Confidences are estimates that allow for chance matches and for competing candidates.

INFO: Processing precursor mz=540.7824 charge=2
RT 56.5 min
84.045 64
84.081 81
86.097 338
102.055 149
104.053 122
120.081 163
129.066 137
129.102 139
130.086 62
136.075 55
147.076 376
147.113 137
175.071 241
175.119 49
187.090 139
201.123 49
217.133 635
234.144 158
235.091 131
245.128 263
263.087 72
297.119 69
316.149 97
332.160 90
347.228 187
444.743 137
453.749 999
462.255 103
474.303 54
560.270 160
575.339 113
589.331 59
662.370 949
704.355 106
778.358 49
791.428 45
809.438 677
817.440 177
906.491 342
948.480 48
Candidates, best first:
  SSPFSLDLSK: 0.99
Chemical formula: C48H77N11O17
Explained intensity: 82%
Bonds covered: 8 of 9
Precursor neutral mass: 1079.550 Da
Specificity: one end was not made by the enzyme
Order not shown by the fragments: none
Fragment matches:
immonium K-NH3	84.081
immonium L/I	86.097
immonium F	120.081
y1-H2O	129.102
y1-NH3	130.086
a2	147.076
y1	147.113
b2	175.071
internal SL	201.123
internal PF-CO	217.133
y2	234.144
internal PF	245.128
internal SLD	316.149
internal SPF	332.160
y3	347.228
y8-H2O²⁺	444.743
y8²⁺	453.749
y4	462.255
internal PFSLD	560.270
y5	575.339
y6	662.370
y7-H2O	791.428
y7	809.438
y8	906.491

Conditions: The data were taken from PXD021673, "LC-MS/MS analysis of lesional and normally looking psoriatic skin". The analysed material came from Homo sapiens. Conditions of this sample: material: healthy skin; clinical group: healthy volunteer. The digesting enzyme was trypsin. Instrument: Q Exactive (fragmentation by HCD).